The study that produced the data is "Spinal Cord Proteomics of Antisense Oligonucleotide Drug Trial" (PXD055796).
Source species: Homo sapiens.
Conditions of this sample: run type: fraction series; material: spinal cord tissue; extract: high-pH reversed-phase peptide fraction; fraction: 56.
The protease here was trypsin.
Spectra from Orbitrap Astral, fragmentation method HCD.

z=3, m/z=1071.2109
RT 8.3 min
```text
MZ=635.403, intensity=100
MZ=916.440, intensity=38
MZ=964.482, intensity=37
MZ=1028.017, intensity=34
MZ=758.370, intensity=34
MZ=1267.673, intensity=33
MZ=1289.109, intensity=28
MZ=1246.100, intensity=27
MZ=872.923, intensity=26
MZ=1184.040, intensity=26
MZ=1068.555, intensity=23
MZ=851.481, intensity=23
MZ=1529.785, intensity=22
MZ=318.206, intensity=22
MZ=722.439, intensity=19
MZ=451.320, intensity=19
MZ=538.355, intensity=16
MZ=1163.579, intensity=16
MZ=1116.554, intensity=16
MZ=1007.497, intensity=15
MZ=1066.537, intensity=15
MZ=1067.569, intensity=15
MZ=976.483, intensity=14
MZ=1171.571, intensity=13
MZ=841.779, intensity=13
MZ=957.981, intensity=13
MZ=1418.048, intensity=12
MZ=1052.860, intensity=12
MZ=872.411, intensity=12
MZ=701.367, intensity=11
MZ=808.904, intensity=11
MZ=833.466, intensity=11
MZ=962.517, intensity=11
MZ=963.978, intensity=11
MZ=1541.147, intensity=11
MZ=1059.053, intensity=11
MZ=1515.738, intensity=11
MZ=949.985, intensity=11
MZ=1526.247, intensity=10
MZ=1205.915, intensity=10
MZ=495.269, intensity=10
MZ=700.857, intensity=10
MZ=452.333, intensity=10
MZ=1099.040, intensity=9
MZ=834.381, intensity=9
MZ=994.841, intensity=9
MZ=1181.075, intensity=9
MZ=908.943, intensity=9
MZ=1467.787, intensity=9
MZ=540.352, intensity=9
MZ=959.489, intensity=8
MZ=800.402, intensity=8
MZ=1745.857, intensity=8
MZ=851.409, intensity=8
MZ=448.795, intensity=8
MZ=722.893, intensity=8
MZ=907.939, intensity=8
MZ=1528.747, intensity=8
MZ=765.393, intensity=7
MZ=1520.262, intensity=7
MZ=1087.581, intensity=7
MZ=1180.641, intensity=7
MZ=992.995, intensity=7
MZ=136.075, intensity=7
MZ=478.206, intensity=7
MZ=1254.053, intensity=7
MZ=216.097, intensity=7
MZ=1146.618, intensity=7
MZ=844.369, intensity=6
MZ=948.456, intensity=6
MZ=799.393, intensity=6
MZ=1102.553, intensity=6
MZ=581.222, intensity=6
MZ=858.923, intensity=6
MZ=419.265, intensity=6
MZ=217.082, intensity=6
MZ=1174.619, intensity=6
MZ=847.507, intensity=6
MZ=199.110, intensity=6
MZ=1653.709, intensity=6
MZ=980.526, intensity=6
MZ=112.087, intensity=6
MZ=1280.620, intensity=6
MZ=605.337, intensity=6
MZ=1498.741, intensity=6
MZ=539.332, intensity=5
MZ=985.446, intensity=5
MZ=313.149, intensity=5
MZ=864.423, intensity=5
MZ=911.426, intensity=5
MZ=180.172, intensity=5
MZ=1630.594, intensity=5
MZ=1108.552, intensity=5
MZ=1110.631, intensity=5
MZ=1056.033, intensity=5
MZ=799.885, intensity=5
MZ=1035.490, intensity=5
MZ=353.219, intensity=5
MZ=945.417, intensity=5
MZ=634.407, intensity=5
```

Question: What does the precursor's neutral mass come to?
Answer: Neutral mass: 3210.611 Da; formula: (m/z − 1.00728) × 3.

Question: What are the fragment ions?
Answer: 451.320 [y1]; 538.355 [y2]; 635.403 [y3]; 318.206 [y3 2+]; 722.439 [y4]; 851.481 [y5]; 980.526 [y6]; 1067.569 [y7]; 1180.641 [y8]; 1267.673 [y9]; 1467.787 [y11]; 1087.581 [b6]; 1174.619 [b7]; 700.857 [b9 2+]; 1515.738 [b10]; 758.370 [b10 2+]; 808.904 [b11 2+]; 872.923 [b12 2+]; 916.440 [b13 2+]; 1116.554 [b17 2+]; 1181.075 [b18 2+]; 1289.109 [b20 2+]; 833.466 [y5-H2O]; 962.517 [y6-H2O]; 1498.741 [b10-NH3]; 799.885 [b11-H2O 2+]; 864.423 [b12-NH3 2+]; 907.939 [b13-NH3 2+]; 963.978 [b14-H2O 2+]; 964.482 [b14-NH3 2+]; 1007.497 [b15-H2O 2+]; 1280.620 [b20-NH3 2+]; 1146.618 [a7]; 216.097 [internal QS]; 217.082 [internal DT]; 112.087 [imm(R-NH3)]

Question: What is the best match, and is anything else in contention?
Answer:
* [TMTpro]-DRWPEVSPEDTQSLSLSEESPSK[TMTpro] (99%)

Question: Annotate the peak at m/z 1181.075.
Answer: It is b18 2+ at m/z 1181.075: the first 18 residues (DRWPEVSPEDTQSLSLSE), charge 2+.